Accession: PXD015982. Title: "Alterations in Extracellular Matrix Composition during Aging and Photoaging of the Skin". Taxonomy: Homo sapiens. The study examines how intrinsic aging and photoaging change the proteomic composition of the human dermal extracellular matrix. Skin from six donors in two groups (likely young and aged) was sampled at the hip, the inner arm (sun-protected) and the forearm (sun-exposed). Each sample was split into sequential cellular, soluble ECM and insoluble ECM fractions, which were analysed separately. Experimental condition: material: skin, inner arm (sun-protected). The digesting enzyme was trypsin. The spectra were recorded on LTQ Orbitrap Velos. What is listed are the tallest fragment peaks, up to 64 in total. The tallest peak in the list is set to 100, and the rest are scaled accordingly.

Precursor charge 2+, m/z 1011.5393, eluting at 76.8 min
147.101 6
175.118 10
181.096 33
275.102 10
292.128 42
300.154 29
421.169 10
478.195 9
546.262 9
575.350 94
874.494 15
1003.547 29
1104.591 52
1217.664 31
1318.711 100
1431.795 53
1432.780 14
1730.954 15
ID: YQEGLITLTELADSLLSR
Conf.: 99%
Other possibilities: none close
PTMs: none
Molecular formula: C89H148N22O31
Precursor error: -2.0 ppm
Matched intensity: 89%
Bonds covered: 11 of 17
Taxon: Homo sapiens
Observed mass: 2021.064 Da
Order not shown by the fragments: Y1-Q2, L11-D13, S14-S17
Fragment assignments:
175.118 y1
275.102 b2-NH3
292.128 b2
300.154 int(EGL)
421.169 b3
478.195 b4
575.350 y5
874.494 y8
1003.547 y9
1104.591 y10
1217.664 y11
1318.711 y12
1431.795 y13
1730.954 y16